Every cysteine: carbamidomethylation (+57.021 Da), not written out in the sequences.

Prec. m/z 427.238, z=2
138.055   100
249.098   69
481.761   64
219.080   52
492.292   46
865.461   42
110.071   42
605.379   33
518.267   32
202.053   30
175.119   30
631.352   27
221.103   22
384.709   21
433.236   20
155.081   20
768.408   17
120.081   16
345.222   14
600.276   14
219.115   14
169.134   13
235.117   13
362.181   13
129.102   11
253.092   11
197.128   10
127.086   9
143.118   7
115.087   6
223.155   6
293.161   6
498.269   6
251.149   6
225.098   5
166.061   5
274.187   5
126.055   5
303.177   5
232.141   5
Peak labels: 110.07 is immonium H; 120.08 is immonium F; 175.12 is y1; 221.10 is a2; 249.10 is b2; 274.19 is y2; 345.22 is y3; 362.18 is b3; 492.29 is y4; 605.38 is y5
Matches:
1) (-17.03)-QHIFAVR (secure, 99%)
Formula: C40H60N12O9; Intensity explained: 33%; Bonds covered: 5 of 6; Measured neutral mass: 852.461 Da; Stretches of unproven order: Q1-H2
Looks chimeric with: AM(+15.99)VPPHINAGTR, 3+, precursor 427.22. Ions: 219.08 is b2; 518.27 is y5; 631.35 is y6; 768.41 is y7; 865.46 is y8

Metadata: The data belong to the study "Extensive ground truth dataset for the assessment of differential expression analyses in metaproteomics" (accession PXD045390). The digesting enzyme was trypsin. The fragmentation method was HCD, and the measurements were made on Orbitrap Exploris 480.